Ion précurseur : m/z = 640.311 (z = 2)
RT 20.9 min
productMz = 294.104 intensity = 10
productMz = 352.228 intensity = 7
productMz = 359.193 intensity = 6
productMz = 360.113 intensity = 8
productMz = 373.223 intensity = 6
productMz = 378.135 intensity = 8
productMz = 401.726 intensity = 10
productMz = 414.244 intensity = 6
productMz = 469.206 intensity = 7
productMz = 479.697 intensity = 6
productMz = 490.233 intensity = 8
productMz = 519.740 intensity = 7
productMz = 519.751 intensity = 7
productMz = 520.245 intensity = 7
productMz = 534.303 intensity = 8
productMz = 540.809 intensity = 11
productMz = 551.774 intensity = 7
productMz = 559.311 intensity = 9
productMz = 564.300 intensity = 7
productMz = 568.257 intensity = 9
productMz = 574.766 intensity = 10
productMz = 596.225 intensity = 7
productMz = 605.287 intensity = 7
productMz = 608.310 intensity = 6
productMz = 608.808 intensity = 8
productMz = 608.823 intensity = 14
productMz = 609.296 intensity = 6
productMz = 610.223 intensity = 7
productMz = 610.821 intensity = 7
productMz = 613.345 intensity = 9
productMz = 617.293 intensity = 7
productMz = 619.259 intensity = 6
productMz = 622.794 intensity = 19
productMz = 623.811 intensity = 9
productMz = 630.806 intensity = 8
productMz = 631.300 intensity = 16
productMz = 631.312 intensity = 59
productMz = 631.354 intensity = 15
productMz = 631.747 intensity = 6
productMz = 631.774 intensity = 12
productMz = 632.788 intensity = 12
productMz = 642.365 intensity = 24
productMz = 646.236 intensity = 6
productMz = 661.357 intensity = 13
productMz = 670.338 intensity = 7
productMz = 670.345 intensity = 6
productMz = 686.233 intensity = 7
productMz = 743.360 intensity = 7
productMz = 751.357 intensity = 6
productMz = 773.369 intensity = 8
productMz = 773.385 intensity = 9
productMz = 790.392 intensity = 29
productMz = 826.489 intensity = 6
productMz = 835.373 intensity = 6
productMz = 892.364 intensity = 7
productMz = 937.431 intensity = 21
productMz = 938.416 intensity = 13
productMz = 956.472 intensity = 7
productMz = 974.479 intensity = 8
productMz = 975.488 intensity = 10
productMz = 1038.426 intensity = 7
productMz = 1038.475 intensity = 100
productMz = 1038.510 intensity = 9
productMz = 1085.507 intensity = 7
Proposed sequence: IQTM(+15.99)EQSLGEK
Certainty: 90%
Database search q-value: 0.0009 | Protein: Chromosome partition protein Smc (NEF87_004941, A0ABY6HYP9) | Protein positions: 283-293 | Taxon: Candidatus Lokiarchaeum | Observed mass: 1278.607 Da
Fragment ions: internal-TM(+15.99)E (378.135); b4 (490.233); y9++ (519.740); y9++ M+1 (520.245); y10-H2O++ (574.766); prec-CH4SO++ (608.310); prec-CH4SO++ M+1 (608.808); prec-H2O++ (631.312); y6 (661.357); y7-NH3 (773.369); y7 (790.392); y8 (937.431); y9-CH4SO (974.479); y9-CH4SO M+1 (975.488); y9 (1038.475)

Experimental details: The biological source of the sample is Candidatus Lokiarchaeum ossiferum. Sample conditions: material: formaldehyde-crosslinked cell lysate; treatment: anti-Lokiactin antibody pull-down; extract: immunoprecipitation, on-bead digest. The proteins underwent trypsin digestion. Instrument = timsTOF HT.